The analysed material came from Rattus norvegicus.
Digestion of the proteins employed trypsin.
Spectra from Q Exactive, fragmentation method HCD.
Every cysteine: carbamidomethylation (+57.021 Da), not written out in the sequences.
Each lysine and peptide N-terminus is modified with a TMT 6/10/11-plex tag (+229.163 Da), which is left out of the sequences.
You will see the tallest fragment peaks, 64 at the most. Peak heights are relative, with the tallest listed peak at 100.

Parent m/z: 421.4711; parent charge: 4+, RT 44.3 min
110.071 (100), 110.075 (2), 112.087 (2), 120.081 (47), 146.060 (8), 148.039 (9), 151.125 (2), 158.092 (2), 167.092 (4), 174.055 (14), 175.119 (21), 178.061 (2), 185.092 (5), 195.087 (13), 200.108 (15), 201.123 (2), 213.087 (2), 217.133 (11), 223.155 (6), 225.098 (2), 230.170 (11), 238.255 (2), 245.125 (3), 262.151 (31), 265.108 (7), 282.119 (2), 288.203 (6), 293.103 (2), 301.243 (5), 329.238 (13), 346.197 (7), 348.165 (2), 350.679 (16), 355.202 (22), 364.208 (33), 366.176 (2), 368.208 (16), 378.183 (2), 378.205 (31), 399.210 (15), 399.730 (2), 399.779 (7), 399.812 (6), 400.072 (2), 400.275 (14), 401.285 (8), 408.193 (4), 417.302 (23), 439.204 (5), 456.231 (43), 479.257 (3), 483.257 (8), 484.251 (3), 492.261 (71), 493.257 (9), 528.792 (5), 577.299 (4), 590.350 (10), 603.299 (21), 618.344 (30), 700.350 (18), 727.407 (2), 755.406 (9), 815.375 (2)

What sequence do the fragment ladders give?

The neutral mass of the precursor (m/z 421.4711, 4+) is 1681.855 Da.

Series: y; read from: C-terminus; start: water plus a proton (19.018):
y1 175.119: +156.101 = R
y2 262.151: +87.032 = S
y3 399.210: +137.059 = H
y4 456.231: +57.021 = G
y5 603.299: +147.068 = F
y6 700.350: +97.051 = P
y7 815.375: +115.025 = D
Taking the last y ion from MH+ leaves 867.49 = a stretch of undetermined residues

Start at 1.007 (a proton) and follow the b series from the N-terminus:
b1 329.238: +328.231 = V with the terminal +229.16
b2 400.275: +71.037 = A
b(n) 618.344: +218.069 = possibly A + M(+15.99), or M + S (order not shown)
b(n) 755.406: +137.062 = H

Between the cleavages of b 755.406 and y 815.375, by the precursor mass: 113.09 = L/I

So far the sequence reads VA[gap 218.069]HLDPFGHSR, with masses in place of the unread parts. L stands for leucine or isoleucine, which have the same mass.

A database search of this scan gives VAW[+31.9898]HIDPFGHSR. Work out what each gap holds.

W[+31.9898] accounts for the 218.069 gap (calc. 218.069).
Its calculated mass is 1681.853 Da, and the precursor gives 1681.855.

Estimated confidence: 0.90
What each peak is: 175.119 (y1) | 262.151 (y2) | 399.210 (y3) | 200.108 (y3++) | 456.231 (y4) | 603.299 (y5) | 700.350 (y6) | 350.679 (y6++) | 815.375 (y7) | 408.193 (y7++) | 329.238 (b1) | 400.275 (b2) | 618.344 (b3) | 755.406 (b4) | 378.205 (b4++) | 492.261 (b6++) | 158.092 (y1-NH3) | 245.125 (y2-NH3) | 439.204 (y4-NH3) | 483.257 (b6-H2O++) | 301.243 (a1) | 590.350 (a3) | 727.407 (a4) | 167.092 (internal GH-CO) | 185.092 (internal DP-CO) | 195.087 (internal GH) | 213.087 (internal DP) | 225.098 (internal HS) | 282.119 (internal GHS) | 366.176 (internal HID) | 110.071 (imm H) | 112.087 (imm R-NH3) | 120.081 (imm F) | 230.170 (tag ion)